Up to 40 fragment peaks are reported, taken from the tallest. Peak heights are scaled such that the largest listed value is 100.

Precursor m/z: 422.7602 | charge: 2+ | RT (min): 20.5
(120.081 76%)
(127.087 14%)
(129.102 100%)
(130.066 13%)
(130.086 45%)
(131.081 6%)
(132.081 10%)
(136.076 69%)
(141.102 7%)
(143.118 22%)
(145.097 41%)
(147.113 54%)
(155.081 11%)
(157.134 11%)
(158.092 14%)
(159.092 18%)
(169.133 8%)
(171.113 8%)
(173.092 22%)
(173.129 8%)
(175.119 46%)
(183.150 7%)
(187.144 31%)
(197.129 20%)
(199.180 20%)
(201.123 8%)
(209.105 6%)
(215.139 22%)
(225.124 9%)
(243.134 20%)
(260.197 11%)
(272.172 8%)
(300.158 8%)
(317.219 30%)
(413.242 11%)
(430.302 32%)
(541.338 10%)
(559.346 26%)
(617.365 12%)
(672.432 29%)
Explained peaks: 147.113 is y1; 260.197 is y2; 317.219 is y3; 430.302 is y4; 559.346 is y5; 672.432 is y6; 173.092 is b2; 129.102 is y1-H2O; 130.086 is y1-NH3; 541.338 is y5-H2O; 155.081 is b2-H2O; 145.097 is a2; 300.158 is internal EIG; 413.242 is internal LEIG
Ranking:
* ATLEIGLK - 99%
PTMs: none; Elemental formula: C38H69N9O12; Intensity explained: 47%; Precursor neutral mass: 843.506 Da

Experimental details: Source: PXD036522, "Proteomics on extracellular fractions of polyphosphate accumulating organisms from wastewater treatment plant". Sample conditions: organism: polyphosphate accumulating organism enrichment (Ca. Accumulibacter, Dechloromonas); material: extracellular polymeric substances of enrichment biomass; treatment: 13C-acetate labelling; medium: mineral medium with acetate and yeast extract; setting: anaerobic-aerobic sequencing batch reactor, end of aerobic phase; extract: alkaline EPS extraction (0.1 M NaOH, 80 °C). Protease used: trypsin. Run on Q Exactive, fragmented with HCD.